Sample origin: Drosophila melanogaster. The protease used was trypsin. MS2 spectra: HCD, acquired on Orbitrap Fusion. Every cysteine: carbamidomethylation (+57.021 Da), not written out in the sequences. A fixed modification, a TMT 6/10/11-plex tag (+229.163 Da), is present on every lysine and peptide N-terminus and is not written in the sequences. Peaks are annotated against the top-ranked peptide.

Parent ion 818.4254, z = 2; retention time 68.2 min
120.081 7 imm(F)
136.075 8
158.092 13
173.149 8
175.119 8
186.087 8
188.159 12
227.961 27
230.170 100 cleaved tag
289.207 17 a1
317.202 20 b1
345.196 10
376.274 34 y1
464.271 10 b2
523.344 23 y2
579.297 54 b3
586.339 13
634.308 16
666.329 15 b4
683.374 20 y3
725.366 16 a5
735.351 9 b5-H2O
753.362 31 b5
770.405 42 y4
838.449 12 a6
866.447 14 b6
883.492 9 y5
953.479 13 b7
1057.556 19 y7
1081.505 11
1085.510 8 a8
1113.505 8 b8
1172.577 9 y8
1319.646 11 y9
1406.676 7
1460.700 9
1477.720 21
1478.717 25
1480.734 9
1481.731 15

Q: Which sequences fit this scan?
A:
1. SFDSSISCFK (prob. 0.99)

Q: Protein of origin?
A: Dipeptidase B, isoform A (Dip-B, Q9VFQ9), residues 50 to 59.